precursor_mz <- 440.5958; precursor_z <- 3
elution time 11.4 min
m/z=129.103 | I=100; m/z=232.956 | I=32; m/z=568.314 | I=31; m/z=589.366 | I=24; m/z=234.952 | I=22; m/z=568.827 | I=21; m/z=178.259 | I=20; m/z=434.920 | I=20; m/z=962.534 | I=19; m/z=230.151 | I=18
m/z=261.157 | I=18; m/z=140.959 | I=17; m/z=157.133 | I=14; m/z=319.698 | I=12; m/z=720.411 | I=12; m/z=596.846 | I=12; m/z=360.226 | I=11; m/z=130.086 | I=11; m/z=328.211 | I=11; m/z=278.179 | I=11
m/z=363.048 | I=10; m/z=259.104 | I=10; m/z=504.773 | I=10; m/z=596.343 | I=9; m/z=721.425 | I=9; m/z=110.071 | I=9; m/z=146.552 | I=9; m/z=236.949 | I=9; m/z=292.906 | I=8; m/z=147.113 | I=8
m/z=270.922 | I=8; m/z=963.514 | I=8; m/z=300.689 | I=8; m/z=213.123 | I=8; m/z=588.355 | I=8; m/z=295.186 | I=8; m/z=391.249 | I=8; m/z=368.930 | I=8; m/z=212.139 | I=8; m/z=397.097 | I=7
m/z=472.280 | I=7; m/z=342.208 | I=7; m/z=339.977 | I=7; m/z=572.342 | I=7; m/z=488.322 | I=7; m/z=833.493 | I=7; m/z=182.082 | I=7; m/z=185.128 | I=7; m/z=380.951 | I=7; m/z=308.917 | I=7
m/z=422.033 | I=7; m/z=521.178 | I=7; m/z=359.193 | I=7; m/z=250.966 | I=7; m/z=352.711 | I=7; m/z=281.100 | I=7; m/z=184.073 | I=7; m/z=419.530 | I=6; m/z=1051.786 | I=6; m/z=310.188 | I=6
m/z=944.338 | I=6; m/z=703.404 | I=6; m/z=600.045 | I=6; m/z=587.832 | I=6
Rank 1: KTKELMTKVNK
Confidence: very high, 99%
Chemical formula: C57H106N16O17S
Calculated mass: 1318.7643 Da
Error: +1.0 ppm
Matched intensity: 44%
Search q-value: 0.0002
Source protein: Centromere protein R (ITGB3BP, Q13352)
Position in protein: 138-148
Taxon: Homo sapiens
Observed mass: 1318.766 Da
Interpreted peaks: y1-H2O at 129.10; y1-NH3 at 130.09; y1 at 147.11; b2-H2O at 212.14; b2-NH3 at 213.12; b2 at 230.15; y2 at 261.16; y5 2+ at 295.19; b5 2+ at 300.69; TKE internal at 359.19; y3 at 360.23; precursor-NH3 3+ at 434.92; TKEL internal at 472.28; y4 at 488.32; y5-NH3 at 572.34; y10-NH3 2+ at 587.83; y5 at 589.37; y10 2+ at 596.34; y10 2+ isotope at 596.85; y6 at 720.41; y7 at 833.49; y8 at 962.53

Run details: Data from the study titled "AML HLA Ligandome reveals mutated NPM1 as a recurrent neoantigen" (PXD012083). Origin (species): Homo sapiens. Recorded for this sample: clinical group: acute myeloid leukemia; extract: HLA-bound peptides (immunoprecipitation). Take into account that no protease digestion was applied to these peptides. Fragmentation = HCD.